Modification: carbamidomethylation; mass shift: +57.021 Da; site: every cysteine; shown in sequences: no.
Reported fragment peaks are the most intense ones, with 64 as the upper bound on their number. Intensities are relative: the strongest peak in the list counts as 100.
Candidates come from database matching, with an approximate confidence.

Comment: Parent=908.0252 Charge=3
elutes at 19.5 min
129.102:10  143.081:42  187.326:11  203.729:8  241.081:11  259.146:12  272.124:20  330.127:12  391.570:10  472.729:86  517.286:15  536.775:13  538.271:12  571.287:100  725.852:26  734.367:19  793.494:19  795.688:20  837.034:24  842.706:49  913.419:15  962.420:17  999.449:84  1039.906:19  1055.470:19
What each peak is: y11-H3PO4 2+ = 571.287, y9 2+ = 472.729, b2 = 143.081, b3 = 272.124, y17-H3PO4 2+ = 962.420, y4 = 517.286, y10 2+ = 536.775, y4 2+ = 259.146, int(AEE) = 330.127
Top hit: AAEEQGDDQDS(ph)EKS(ph)KPAGSDGERR
ID confidence: 85%
PTMs: phosphorylation on S11 and phosphorylation on S14 | Elemental formula: C99H162N34O52P2 | Mass error: -0.5 ppm | Explained intensity: 47% | Bonds covered: 5 of 23 | Species: Homo sapiens | Observed mass: 2721.054 Da | Residues the ladder does not order: E4-S14, P16-D20, G21-R24

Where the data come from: Species sampled: Homo sapiens. Digestion protease: trypsin. Instrument of acquisition: Q Exactive Plus.